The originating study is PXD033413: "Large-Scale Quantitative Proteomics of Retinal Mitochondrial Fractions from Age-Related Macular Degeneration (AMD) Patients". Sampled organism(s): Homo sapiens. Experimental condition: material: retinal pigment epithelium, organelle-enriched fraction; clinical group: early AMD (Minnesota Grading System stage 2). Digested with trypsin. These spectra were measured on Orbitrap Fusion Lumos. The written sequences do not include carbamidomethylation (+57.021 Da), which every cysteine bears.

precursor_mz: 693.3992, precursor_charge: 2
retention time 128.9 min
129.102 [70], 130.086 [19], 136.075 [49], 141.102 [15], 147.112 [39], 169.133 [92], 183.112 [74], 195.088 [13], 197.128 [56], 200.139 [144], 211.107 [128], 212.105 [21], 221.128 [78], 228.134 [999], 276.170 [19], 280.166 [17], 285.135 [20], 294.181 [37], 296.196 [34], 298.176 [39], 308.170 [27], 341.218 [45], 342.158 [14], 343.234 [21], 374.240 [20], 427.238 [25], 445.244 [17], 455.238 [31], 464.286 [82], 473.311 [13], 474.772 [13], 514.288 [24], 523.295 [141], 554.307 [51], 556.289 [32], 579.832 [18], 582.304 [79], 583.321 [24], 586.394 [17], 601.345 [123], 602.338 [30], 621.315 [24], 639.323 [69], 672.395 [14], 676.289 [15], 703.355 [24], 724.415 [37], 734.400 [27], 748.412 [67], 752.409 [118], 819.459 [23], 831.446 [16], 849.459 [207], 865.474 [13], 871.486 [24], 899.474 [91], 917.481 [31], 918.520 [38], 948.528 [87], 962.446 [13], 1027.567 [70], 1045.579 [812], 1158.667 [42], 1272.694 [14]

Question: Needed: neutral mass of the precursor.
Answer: Applying (m/z − 1.00728) × 2 yields 1384.784 Da.

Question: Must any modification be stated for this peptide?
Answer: No, nothing to report.

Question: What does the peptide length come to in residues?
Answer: Peptide length = 12 residues.

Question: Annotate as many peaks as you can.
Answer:
ion	m/z
y1+ +K	147.112
y2+ +F	294.181
y4+ +GL	464.286
y5+ +H	601.345
y6+ +F	748.412
y7+ +T	849.459
y8+ +V	948.528
y8++	474.772
y9+ +P	1045.579
y9++	523.295
y10+ +I	1158.667
y10++	579.832
b2+ +IN	228.134
b3+ +I	341.218
y1-H2O+	129.102
y1-NH3+	130.086
y2-H2O+	276.170
y7-H2O+	831.446
y9-H2O+	1027.567
y9-H2O++	514.288
b2-NH3+	211.107
a2+	200.139
internal PV-CO	169.133
internal HG	195.088
internal PV	197.128
internal PVT-H2O	280.166
internal FH	285.135
internal PVT	298.176
internal HGL	308.170
internal FHG	342.158
internal PVTF	445.244
internal FHGL	455.238
internal PVTFH	582.304
internal PVTFHG	639.323

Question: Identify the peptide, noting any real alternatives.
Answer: INIPVTFHGLFK (firm)

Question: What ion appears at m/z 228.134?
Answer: The peak at m/z 228.134 is assigned to b2+, which represents the first 2 residues (IN), charge 1+.

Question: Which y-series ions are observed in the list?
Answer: y1, y2, y4, y5, y6, y7, y8, y9 and y10.

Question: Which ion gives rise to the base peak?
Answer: The signal at m/z 228.134 is annotated b2+: the first 2 residues (IN), charge 1+.

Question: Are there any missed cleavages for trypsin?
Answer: None.